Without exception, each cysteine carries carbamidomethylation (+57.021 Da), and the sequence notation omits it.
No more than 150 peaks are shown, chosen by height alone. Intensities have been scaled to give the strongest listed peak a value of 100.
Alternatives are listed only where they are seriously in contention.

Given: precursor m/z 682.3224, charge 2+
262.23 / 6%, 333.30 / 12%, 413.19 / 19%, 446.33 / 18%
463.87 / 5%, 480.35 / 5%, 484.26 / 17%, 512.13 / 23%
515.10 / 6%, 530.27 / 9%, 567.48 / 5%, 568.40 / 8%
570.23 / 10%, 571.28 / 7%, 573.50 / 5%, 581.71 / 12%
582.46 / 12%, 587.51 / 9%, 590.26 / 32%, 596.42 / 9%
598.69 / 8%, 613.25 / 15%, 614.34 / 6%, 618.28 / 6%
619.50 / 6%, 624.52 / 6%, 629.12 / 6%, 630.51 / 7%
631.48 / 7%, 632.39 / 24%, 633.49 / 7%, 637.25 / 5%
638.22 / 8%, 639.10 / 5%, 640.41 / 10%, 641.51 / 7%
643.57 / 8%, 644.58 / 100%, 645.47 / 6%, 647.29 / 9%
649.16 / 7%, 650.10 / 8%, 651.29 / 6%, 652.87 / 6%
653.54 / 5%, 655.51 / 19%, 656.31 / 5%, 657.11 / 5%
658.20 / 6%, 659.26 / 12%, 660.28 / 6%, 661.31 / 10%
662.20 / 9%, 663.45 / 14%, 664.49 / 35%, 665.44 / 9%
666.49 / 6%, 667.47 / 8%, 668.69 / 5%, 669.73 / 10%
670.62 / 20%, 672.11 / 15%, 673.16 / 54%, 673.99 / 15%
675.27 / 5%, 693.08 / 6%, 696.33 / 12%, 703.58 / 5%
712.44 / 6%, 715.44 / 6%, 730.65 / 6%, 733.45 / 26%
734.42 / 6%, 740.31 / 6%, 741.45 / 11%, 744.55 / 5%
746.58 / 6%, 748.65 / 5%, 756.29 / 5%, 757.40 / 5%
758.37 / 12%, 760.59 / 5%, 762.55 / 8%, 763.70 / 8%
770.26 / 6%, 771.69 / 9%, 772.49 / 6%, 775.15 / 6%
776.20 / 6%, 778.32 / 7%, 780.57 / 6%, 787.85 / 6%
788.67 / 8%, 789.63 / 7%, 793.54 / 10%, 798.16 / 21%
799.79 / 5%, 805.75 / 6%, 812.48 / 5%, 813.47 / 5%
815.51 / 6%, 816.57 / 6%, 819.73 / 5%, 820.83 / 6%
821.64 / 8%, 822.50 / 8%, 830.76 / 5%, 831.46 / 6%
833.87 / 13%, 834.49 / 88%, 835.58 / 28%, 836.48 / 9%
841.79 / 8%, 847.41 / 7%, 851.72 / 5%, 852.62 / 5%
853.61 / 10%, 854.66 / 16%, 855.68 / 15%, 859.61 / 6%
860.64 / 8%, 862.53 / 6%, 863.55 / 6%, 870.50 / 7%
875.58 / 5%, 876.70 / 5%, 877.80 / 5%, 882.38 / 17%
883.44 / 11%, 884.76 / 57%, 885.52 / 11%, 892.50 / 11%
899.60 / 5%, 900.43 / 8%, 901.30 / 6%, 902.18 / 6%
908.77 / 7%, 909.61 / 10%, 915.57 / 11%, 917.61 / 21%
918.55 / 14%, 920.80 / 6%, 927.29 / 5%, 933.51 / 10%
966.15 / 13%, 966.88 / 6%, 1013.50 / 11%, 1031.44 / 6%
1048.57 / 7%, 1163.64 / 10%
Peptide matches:
1. EADDVTTWIADK (99%)
Modified residues: none
Formula: C59H90N14O23
Theoretical neutral mass: 1362.6303 Da
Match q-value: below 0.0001
Observed mass: 1362.630 Da
Peak assignments:
y2+ +DK 262.23
y3+ +A 333.30
y4+ +I 446.33
y5+ +W 632.39
y6+ +T 733.45
y7+ +T 834.49
y8+ +V 933.51
y9+ +D 1048.57
y10+ +D 1163.64
y10++ 582.46
b5+ 530.27
y6-H2O+ 715.44
y8-H2O+ 915.57
b4-H2O+ 413.19
b6-H2O+ 613.25
b8-H2O+ 900.43
b9-H2O+ 1013.50
parent-H2O++ 673.16
y5+ 13C 633.49
y6+ 13C 734.42
y7+ 13C 835.58

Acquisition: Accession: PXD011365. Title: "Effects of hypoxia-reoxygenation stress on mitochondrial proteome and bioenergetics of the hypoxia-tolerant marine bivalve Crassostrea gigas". Taxonomy: Magallana gigas. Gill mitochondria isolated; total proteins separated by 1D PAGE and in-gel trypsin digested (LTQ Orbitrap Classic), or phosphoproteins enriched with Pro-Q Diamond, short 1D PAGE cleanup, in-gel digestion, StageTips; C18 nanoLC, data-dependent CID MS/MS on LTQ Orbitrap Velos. The sample: material: gill mitochondria; extract: phosphoprotein-enriched mitochondrial proteins. Protease used: trypsin. Fragments were measured at unit resolution, so match them within 0.5 m/z.